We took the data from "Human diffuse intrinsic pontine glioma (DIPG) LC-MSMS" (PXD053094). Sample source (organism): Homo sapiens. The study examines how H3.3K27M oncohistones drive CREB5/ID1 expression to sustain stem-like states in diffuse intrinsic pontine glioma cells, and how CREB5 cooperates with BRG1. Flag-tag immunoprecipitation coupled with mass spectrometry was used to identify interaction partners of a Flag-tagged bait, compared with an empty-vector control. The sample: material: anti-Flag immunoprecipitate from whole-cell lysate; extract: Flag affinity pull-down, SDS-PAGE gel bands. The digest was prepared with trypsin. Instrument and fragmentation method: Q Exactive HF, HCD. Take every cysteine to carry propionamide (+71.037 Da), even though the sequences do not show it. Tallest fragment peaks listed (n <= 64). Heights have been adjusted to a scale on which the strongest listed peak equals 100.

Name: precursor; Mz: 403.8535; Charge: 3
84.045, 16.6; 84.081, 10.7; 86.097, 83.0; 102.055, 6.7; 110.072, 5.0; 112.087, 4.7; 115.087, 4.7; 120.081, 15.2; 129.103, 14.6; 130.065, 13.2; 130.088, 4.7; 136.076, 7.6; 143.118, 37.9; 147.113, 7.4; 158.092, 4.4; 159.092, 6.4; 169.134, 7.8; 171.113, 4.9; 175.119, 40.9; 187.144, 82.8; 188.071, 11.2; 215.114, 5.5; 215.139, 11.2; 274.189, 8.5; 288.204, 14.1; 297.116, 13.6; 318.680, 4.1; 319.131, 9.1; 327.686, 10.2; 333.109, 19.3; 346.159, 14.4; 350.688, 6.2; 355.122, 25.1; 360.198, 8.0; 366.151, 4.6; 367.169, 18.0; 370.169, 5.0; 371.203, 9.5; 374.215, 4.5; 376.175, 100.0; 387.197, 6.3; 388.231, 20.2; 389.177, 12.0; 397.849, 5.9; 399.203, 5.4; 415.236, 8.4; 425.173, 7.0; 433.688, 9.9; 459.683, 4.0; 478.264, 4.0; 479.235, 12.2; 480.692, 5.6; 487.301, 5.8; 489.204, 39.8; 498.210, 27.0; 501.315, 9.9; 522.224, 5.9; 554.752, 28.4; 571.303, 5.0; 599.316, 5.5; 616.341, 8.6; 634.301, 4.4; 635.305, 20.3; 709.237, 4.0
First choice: TLEDPDLNVR + a calcium ion in place of two protons (+37.947 Da) (site open) [90%]
Source protein: Cullin-associated NEDD8-dissociated protein 1 (CAND1, Q86VP6)
Peak assignments: 175.12 (y1 +R) | 274.19 (y2 +V) | 388.23 (y3 +N) | 501.32 (y4 +L) | 376.18 (y6(2+) +PD(ca)) | 433.69 (y7(2+) +D) | 498.21 (y8(2+) +E) | 554.75 (y9(2+) +L) | 370.17 (y9(3+)) | 215.14 (b2 +TL) | 709.24 (b6) | 158.09 (y1-17) | 371.20 (y3-17) | 367.17 (y6-18(2+)) | 425.17 (y7-17(2+)) | 489.20 (y8-18(2+)) | 187.14 (a2) | 397.85 (precursor-18(3+)) | 84.05 (imm(E-18)) | 86.10 (imm(L/I)) | 102.06 (imm(E)) | 112.09 (imm(R-17))